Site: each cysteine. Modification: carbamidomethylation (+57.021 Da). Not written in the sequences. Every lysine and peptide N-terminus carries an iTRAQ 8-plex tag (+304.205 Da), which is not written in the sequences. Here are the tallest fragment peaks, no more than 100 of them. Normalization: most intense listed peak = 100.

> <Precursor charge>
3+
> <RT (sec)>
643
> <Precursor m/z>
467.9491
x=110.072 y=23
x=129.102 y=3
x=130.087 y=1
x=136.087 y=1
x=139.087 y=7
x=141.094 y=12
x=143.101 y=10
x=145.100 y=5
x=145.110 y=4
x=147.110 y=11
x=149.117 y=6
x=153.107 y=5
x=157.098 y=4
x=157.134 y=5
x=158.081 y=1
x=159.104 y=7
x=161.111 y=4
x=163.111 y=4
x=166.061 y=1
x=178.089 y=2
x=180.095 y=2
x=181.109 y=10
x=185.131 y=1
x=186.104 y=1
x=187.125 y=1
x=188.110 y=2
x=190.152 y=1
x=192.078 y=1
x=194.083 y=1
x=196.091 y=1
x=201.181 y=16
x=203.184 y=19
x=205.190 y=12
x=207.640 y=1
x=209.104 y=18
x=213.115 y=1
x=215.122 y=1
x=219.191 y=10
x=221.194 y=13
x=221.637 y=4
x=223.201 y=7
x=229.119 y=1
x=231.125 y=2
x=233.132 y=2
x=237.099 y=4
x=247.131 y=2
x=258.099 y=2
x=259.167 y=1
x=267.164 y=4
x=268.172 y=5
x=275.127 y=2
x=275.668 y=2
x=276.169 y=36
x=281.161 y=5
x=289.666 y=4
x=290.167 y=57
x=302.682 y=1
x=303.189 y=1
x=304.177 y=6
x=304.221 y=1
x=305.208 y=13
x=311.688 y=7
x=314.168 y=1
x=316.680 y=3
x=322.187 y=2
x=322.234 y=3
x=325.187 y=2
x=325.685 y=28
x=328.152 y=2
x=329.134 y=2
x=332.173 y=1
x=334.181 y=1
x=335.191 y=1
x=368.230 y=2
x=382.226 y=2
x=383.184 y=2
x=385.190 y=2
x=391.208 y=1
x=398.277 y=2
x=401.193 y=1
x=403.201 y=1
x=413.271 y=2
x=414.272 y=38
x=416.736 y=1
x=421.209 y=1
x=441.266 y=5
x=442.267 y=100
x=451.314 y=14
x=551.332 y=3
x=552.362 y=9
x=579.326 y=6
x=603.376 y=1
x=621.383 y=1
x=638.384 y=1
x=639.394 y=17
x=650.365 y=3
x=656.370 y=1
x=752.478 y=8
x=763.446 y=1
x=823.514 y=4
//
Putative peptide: HHAISTK (0.99)
PTMs: only the fixed ones
Molecular formula: C48[13C]14H104N18[15N]2O16
Mass error: -6.8 ppm
Matched intensity: 57%
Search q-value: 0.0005
Order taken from the database: none
Peak annotations:
m/z 451.314: y1
m/z 552.362: y2
m/z 639.394: y3
m/z 752.478: y4
m/z 823.514: y5
m/z 442.267: b1
m/z 221.637: b1 2+
m/z 579.326: b2
m/z 290.167: b2 2+
m/z 650.365: b3
m/z 325.685: b3 2+
m/z 763.446: b4
m/z 382.226: b4 2+
m/z 268.172: y2-NH3 2+
m/z 621.383: y3-H2O
m/z 311.688: y3-NH3 2+
m/z 368.230: y4-NH3 2+
m/z 281.161: b2-H2O 2+
m/z 316.680: b3-H2O 2+
m/z 416.736: b5-H2O 2+
m/z 414.272: a1
m/z 551.332: a2
m/z 181.109: int. HA-CO
m/z 209.104: int. HA
m/z 322.187: int. HAI
m/z 110.072: imm. H
m/z 305.208: whole tag

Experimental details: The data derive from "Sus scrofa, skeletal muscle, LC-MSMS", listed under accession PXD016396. This sample is of Sus scrofa domesticus origin. The sample: run type: fraction series; strain: Duroc x Landrace x Large White crossbred; material: longissimus dorsi skeletal muscle; multiplexed diets: control (1.31% lysine), lysine deficiency (0.83% lysine), lysine rescue, pooled reference; fraction: 14. Digestion was done with trypsin. Instrument = Orbitrap Fusion; fragmentation = HCD.